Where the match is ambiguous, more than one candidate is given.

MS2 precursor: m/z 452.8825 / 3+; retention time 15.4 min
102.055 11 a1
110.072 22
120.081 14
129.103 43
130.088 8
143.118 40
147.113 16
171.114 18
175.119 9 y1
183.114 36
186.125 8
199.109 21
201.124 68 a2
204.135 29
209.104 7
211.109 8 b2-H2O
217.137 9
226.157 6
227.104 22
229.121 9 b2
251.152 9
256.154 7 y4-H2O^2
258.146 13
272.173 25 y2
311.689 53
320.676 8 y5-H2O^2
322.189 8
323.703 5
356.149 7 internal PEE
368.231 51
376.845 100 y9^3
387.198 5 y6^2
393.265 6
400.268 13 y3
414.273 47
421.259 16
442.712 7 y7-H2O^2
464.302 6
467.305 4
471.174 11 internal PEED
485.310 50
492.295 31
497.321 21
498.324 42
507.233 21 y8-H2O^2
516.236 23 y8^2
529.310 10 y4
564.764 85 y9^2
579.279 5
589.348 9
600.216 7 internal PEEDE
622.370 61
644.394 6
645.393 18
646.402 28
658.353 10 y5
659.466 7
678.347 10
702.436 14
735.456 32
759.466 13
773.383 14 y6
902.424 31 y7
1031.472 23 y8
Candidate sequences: {"EVPEEDEEKPR": "very strong"}
Elemental formula: C56H89N15O24
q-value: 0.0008
Specificity: one end was not made by the enzyme

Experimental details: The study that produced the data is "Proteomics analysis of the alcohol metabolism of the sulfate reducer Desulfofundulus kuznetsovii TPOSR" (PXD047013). Source organism: Desulfofundulus sp. TPOSR. Conditions of this sample: strain: TPOSR (DSM 110707); genome: GCF_011393055.1; material: cells; treatment: lactate (20 mM) as electron donor; time: mid-exponential phase. Digestion: trypsin. Recorded with HCD fragmentation (instrument: Orbitrap Exploris 480).